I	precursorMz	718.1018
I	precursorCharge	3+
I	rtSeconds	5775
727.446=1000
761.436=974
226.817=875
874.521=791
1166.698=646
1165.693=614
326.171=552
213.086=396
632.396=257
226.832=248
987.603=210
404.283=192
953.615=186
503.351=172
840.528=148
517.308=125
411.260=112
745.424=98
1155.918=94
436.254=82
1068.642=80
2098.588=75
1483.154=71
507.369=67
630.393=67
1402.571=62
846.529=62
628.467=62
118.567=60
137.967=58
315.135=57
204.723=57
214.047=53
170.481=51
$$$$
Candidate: (+304.21)-VVEELIPDLLPLGSVVR, probability 99%
Calculated mass: 2151.2839 Da | Source protein: Flagellar biosynthesis protein FlhA (flhA, Q6MI51) | Protein's organism: Bdellovibrio bacteriovorus | Observed mass: 2151.284 Da | Order taken from the database: G13-R17
Peak annotations:
m/z 213.086: int. PD
m/z 326.171: int. IPD
m/z 404.283: b1
m/z 503.351: b2
m/z 517.308: y5
m/z 630.393: y6
m/z 632.396: b3
m/z 727.446: y7
m/z 761.436: b4
m/z 840.528: y8
m/z 846.529: a5
m/z 874.521: b5
m/z 953.615: y9
m/z 987.603: b6
m/z 1068.642: y10
m/z 1165.693: y11
m/z 1166.698: y11 iso1

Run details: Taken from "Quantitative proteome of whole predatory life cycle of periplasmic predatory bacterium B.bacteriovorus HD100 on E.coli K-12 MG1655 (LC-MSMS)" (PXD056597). The biological material was derived from Bdellovibrio bacteriovorus HD100. Conditions of this sample: strain: HD100 and K-12 MG1655; material: cell pellet; genotype: wild type; medium: Ca/HEPES buffer. The peptides come from proteins digested with trypsin. Spectra from Orbitrap Fusion Lumos.